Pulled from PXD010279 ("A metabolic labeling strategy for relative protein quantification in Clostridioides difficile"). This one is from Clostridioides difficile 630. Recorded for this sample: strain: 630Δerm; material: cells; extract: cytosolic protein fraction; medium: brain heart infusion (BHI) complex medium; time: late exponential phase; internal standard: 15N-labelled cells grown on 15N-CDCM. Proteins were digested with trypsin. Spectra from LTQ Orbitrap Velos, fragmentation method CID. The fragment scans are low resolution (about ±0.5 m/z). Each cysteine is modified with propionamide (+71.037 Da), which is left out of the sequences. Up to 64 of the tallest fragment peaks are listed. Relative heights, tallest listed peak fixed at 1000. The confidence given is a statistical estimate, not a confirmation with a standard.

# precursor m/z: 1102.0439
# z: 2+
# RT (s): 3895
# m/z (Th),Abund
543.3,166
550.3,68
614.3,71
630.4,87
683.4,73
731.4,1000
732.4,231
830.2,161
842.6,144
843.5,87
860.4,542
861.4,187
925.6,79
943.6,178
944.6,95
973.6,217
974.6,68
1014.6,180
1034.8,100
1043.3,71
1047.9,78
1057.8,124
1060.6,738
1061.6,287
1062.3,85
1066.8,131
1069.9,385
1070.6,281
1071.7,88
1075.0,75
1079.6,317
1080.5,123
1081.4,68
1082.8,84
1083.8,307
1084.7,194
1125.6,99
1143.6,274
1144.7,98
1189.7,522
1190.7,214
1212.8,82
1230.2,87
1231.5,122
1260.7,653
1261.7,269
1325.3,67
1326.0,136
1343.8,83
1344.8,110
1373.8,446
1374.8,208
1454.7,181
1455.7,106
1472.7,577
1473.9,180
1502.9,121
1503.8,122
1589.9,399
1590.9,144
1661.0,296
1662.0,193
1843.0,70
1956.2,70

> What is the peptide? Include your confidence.
APNM(+15.99)IASELAESIEPSGEITK (firm)

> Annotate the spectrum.
| m/z | ion |
|---|---|
| 543.3 | b5 |
| 614.3 | b6 |
| 683.4 | b7-H2O |
| 731.4 | y7 |
| 732.4 | y7 13C |
| 860.4 | y8 |
| 861.4 | y8 13C |
| 925.6 | b9-H2O |
| 943.6 | b9 |
| 944.6 | b9 13C |
| 973.6 | y9 |
| 974.6 | y9 13C |
| 1014.6 | b10 |
| 1057.8 | y20-H2O++ |
| 1060.6 | y10 |
| 1061.6 | y10 13C |
| 1066.8 | y20++ |
| 1125.6 | b11-H2O |
| 1143.6 | b11 |
| 1144.7 | b11 13C |
| 1189.7 | y11 |
| 1190.7 | y11 13C |
| 1260.7 | y12 |
| 1261.7 | y12 13C |
| 1343.8 | b13 |
| 1373.8 | y13 |
| 1374.8 | y13 13C |
| 1454.7 | b14-H2O |
| 1472.7 | b14 |
| 1473.9 | b14 13C |
| 1502.9 | y14 |
| 1503.8 | y14 13C |
| 1589.9 | y15 |
| 1590.9 | y15 13C |
| 1661.0 | y16 |
| 1662.0 | y16 13C |
| 1843.0 | b18 |
| 1956.2 | b19 |

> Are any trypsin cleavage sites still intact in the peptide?
Missed cleavages: none.

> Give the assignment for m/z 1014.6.
m/z 1014.6, ion b10, the first 10 residues (APNMIASELA), charge 1+.

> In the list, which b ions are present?
b5, b6, b9, b10, b11, b13, b14, b18 and b19.

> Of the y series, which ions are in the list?
y7, y8, y9, y10, y11, y12, y13, y14, y15, y16 and y20.